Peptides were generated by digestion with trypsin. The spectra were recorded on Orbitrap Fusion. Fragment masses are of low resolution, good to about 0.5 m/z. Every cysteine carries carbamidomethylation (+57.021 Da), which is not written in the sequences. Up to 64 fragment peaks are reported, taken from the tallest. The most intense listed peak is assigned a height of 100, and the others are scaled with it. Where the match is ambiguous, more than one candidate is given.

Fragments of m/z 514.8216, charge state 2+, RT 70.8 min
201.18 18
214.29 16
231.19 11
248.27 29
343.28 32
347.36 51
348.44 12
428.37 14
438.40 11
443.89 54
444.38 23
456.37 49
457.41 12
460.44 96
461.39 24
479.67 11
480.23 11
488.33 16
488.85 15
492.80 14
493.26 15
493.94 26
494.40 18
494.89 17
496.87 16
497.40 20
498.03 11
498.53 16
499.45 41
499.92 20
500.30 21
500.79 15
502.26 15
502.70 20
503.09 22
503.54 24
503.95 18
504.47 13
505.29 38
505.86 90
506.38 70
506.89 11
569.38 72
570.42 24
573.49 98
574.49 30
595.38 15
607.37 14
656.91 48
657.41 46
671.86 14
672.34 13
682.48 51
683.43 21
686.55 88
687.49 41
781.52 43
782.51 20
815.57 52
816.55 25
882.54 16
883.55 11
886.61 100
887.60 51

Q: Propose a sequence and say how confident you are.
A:
* AGVDLLIVTK, confident, 99%

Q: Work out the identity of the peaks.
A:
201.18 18 ?
214.29 16 ?
231.19 11 y2-NH3+
248.27 29 y2+
343.28 32 b4+
347.36 51 y3+
348.44 12 ?
428.37 14 a5+
438.40 11 b5-H2O+
443.89 54 ?
444.38 23 ?
456.37 49 b5+
457.41 12 b5+ isotope
460.44 96 y4+
461.39 24 y4+ isotope
479.67 11 ?
480.23 11 ?
488.33 16 ?
488.85 15 ?
492.80 14 ?
493.26 15 ?
493.94 26 ?
494.40 18 ?
494.89 17 ?
496.87 16 ?
497.40 20 ?
498.03 11 ?
498.53 16 ?
499.45 41 ?
499.92 20 ?
500.30 21 ?
500.79 15 ?
502.26 15 ?
502.70 20 ?
503.09 22 ?
503.54 24 ?
503.95 18 ?
504.47 13 ?
505.29 38 ?
505.86 90 parent-H2O++
506.38 70 ?
506.89 11 ?
569.38 72 b6+
570.42 24 b6+ isotope
573.49 98 y5+
574.49 30 y5+ isotope
595.38 15 ?
607.37 14 ?
656.91 48 ?
657.41 46 ?
671.86 14 ?
672.34 13 ?
682.48 51 b7+
683.43 21 b7+ isotope
686.55 88 y6+
687.49 41 y6+ isotope
781.52 43 b8+
782.51 20 b8+ isotope
815.57 52 ?
816.55 25 ?
882.54 16 b9+
883.55 11 b9+ isotope
886.61 100 ?
887.60 51 ?